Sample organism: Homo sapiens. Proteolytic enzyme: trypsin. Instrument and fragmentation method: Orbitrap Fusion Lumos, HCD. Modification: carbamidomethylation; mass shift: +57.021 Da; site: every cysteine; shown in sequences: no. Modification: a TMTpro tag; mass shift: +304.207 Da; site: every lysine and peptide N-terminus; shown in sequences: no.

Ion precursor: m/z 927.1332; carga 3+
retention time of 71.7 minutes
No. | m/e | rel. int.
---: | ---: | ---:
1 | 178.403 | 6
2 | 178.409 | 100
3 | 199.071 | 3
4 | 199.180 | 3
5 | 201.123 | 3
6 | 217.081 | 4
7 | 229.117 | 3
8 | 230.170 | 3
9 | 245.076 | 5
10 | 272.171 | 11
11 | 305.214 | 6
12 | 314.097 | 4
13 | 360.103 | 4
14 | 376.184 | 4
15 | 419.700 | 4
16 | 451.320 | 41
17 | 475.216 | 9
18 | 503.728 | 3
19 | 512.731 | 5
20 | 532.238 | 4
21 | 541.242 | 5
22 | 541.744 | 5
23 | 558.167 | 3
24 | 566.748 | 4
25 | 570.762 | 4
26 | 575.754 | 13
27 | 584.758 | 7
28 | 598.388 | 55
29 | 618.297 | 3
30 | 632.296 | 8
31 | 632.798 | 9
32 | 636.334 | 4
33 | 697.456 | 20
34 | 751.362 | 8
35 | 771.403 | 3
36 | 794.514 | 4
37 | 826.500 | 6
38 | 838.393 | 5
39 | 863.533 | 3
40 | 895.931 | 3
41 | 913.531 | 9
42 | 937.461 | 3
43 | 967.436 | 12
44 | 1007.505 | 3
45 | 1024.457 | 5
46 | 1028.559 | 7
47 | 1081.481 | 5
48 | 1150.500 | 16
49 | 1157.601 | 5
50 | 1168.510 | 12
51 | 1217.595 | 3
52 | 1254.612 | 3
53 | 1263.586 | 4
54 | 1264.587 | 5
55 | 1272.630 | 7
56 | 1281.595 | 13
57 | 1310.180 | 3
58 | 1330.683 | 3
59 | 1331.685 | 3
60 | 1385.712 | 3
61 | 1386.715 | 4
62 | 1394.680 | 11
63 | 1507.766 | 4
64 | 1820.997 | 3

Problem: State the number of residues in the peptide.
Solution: Peptide length = 20 residues.

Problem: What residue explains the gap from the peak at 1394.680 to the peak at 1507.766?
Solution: A gap of 113.086 fits leucine or isoleucine (L/I), residue mass 113.084.

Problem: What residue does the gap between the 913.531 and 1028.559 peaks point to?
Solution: The difference is 115.028, which corresponds to aspartate (D), residue mass 115.027.

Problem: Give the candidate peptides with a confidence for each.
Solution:
- PSM[Oxidation]DSEGGSLLLDEDSEVFK (95%)

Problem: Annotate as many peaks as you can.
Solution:
mz,ion
199.071,int SE-H2O
201.123,int SL
217.081,int SE
229.117,int LD
245.076,int DE
305.214,whole tag
360.103,int DED
376.184,int EVF
451.320,y1
598.388,y2
636.334,b3
697.456,y3
751.362,b4
826.500,y4
838.393,b5
913.531,y5
967.436,b6
1024.457,b7
1028.559,y6
1081.481,b8
1150.500,b9-H2O
1157.601,y7
1168.510,b9
1217.595,b10-CH4SO
1254.612,y8-H2O
1263.586,b10-H2O
1264.587,b10-H2O M+1
1272.630,y8
1281.595,b10
1330.683,b11-CH4SO
1331.685,b11-CH4SO M+1
1385.712,y9
1386.715,y9 M+1
1394.680,b11
1507.766,b12

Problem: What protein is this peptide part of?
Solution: PDZ and LIM domain protein 2 (PDLIM2, Q96JY6), residues 205 to 224.

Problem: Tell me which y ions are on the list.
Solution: y1, y2, y3, y4, y5, y6, y7, y8 and y9.

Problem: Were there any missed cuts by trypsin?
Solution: It has none.

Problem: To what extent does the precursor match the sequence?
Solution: Taking 927.1328 as the calculated m/z, the error equals +0.4 ppm.